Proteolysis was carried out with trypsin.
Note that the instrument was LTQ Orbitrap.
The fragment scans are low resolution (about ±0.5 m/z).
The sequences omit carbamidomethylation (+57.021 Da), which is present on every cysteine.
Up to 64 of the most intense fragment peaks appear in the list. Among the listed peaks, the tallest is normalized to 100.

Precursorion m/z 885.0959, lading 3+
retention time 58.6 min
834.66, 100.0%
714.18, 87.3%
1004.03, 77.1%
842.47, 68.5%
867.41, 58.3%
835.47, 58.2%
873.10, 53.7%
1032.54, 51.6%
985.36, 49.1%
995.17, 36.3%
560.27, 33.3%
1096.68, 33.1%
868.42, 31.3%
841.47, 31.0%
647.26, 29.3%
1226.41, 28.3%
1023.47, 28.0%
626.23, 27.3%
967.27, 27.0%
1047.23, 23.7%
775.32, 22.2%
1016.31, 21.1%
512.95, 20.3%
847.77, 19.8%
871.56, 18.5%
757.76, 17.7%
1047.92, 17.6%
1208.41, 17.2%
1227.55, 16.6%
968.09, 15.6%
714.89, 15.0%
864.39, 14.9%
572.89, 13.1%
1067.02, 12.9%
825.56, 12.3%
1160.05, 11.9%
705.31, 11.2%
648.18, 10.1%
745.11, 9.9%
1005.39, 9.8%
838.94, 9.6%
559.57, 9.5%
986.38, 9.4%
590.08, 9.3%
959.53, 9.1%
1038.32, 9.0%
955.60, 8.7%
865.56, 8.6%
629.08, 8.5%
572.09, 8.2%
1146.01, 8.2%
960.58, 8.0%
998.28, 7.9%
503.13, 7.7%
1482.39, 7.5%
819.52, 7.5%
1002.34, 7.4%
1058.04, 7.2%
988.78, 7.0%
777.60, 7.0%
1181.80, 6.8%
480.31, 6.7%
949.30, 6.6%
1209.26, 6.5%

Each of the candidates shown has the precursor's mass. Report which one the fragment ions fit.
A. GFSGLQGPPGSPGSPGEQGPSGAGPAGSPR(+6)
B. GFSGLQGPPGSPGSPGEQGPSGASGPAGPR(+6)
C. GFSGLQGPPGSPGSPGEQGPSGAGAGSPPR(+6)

B, peptide GFSGLQGPPGSPGSPGEQGPSGASGPAGPR(+6). b and y ions with a match: 18 for A, 20 for B and 18 for C.

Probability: 99%
Matched peaks: 503.13: y(5), 560.27: y(6), 775.32: y(9), 480.31: y(11)++, 1016.31: y(12), 572.89: y(13)++, 714.18: y(16)++, 757.76: y(17)++, 834.66: y(19)++, 955.60: y(22)++, 1032.54: y(24)++, 1096.68: y(25)++, 1181.80: y(27)++, 590.08: b(6), 841.47: b(9), 985.36: b(11), 1226.41: b(14), 819.52: b(18)++, 847.77: b(19)++, 1047.92: b(24)++, 1160.05: b(27)++, 998.28: y(12)-H2O, 705.31: y(16)-H2O++, 1023.47: y(24)-H2O++, 1208.41: b(14)-H2O, 838.94: b(19)-H2O++, 1067.02: b(25)-H2O++, 647.26: y(7) or b(7), 959.53: y(11) or b(22)-H2O++, 1004.03: y(23)++ or b(23)++, 986.38: b(11) isotope, 1209.26: b(14)-H2O isotope, 1227.55: b(14) isotope